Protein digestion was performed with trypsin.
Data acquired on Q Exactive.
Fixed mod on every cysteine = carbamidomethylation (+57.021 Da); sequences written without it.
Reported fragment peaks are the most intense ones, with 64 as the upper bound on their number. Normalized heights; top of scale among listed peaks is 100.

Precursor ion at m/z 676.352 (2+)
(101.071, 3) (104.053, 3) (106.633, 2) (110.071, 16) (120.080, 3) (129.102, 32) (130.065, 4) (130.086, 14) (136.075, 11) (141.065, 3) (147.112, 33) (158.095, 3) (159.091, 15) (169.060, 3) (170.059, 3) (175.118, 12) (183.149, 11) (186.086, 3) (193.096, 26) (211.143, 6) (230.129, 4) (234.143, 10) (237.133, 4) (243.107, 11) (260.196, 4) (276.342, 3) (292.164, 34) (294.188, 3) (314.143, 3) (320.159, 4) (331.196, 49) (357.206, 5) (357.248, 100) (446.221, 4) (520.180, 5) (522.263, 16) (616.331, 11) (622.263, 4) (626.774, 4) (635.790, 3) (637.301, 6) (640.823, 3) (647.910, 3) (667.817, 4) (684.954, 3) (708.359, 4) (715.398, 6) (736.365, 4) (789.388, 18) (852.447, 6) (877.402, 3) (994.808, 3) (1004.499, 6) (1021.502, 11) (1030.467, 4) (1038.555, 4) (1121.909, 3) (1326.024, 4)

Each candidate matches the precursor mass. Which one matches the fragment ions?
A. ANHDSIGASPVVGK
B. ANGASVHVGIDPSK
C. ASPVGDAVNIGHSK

B - ANGASVHVGIDPSK.

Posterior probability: 0.99
Peak labels:
110.071,H immonium
129.102,y1-H2O
130.086,y1-NH3
147.112,y1
158.095,a2
169.060,b2-NH3
186.086,b2
234.143,y2
243.107,b3
314.143,b4
331.196,y3
446.221,y4
616.331,y6
637.301,b7
640.823,y13++
715.398,y7
736.365,b8
852.447,y8
1021.502,b11
1038.555,y10